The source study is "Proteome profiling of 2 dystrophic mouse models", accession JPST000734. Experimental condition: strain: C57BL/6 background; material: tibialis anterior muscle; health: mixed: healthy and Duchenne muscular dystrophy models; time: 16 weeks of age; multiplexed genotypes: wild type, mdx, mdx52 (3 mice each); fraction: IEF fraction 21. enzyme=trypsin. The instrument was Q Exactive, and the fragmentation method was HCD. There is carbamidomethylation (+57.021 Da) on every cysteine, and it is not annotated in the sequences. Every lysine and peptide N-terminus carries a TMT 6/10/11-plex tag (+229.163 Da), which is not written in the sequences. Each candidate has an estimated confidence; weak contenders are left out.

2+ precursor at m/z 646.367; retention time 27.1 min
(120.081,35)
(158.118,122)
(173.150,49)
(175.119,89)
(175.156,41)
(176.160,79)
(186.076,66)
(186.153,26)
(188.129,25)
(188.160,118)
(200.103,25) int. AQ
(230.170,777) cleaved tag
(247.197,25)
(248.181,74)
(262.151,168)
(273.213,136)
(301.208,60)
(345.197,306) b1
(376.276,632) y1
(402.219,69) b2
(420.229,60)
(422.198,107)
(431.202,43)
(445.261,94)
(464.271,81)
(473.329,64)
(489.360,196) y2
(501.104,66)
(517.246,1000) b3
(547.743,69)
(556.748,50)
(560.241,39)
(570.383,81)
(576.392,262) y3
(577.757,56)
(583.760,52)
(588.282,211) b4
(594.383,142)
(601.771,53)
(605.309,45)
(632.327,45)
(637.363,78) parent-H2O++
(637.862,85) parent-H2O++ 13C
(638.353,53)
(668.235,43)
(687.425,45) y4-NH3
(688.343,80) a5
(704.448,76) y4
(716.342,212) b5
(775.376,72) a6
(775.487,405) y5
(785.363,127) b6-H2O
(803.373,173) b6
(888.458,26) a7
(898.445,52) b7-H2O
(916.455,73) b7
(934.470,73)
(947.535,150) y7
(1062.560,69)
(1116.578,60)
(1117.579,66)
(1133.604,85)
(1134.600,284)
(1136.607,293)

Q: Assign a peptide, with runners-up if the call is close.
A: DGDAQSLK 0.99

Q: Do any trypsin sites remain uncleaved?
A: No.

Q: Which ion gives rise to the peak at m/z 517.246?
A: m/z 517.246 is due to b3, that is, the first 3 residues (DGD), charge 1+.

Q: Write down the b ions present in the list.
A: b1, b2, b3, b4, b5, b6 and b7.

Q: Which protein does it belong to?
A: Ubiquitin carboxyl-terminal hydrolase 15 (Usp15, Q8R5H1), residues 73 to 80.